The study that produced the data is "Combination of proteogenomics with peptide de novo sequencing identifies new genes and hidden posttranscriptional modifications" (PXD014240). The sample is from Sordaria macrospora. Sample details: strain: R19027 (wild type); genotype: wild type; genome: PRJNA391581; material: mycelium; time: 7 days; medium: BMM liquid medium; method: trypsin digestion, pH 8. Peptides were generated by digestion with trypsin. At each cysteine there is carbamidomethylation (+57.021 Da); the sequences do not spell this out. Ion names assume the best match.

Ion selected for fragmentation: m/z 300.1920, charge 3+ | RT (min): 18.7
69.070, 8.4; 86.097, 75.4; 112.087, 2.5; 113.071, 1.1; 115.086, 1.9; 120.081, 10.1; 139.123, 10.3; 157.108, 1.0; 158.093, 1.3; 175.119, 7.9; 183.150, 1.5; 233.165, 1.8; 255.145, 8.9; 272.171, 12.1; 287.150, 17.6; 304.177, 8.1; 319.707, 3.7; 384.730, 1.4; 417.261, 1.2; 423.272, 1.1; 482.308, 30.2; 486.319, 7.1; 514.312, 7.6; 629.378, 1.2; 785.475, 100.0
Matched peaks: 175.119 is y1; 272.171 is y2; 482.308 is y4; 319.707 is y5²⁺; 785.475 is y6; 417.261 is b3; 514.312 is b4; 157.108 is y1-H2O; 158.093 is y1-NH3; 255.145 is y2-NH3; 384.730 is y6-NH3²⁺; 233.165 is a2; 486.319 is a4; 304.177 is internal FR; 86.097 is L/I immonium; 112.087 is R-NH3 immonium; 120.081 is F immonium
Possible sequences:
1. IFRPIPR [0.99]
Modified residues: none | Calculated monoisotopic mass: 897.5549 Da | Precursor error: -0.8 ppm | Cleavages seen: 6 of 6 | Protein match: Uncharacterized protein (SMACR_02143, A0A8S8ZYD8) | Protein positions: 15-21 | Species: Sordaria macrospora | Neutral mass: 897.554 Da